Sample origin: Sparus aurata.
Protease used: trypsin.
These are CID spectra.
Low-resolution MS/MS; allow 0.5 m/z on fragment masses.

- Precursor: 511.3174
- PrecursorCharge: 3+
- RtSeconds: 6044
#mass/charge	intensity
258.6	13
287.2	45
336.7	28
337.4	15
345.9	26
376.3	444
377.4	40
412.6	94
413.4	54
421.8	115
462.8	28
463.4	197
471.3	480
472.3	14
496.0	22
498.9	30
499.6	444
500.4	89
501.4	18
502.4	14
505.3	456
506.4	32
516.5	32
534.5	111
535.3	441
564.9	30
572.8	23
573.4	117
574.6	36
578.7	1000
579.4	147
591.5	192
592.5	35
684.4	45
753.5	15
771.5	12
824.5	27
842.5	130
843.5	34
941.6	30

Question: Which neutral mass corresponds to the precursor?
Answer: M = (m/z − 1.00728) × 3 = 1530.930 Da.

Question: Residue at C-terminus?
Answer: It is lysine (K).

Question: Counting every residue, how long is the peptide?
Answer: Length: 11 residues.

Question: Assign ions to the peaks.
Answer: 376.3 (y1), 463.4 (y2), 534.5 (y3), 591.5 (y4), 345.9 (y5^2), 684.4 (b4), 771.5 (b5), 842.5 (b6), 421.8 (b6^2), 941.6 (b7), 471.3 (b7^2), 499.6 (b8^2), 535.3 (b9^2), 516.5 (y3-H2O), 573.4 (y4-H2O), 824.5 (b6-H2O), 578.7 (b10^2 or y10-H2O^2), 505.3 (p-H2O^3), 574.6 (y4-H2O isotope), 592.5 (y4 isotope), 843.5 (b6 isotope)

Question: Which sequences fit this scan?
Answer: (tmt)-ELIVSAVGASK(tmt)
Estimated confidence: 99%
Other possibilities: -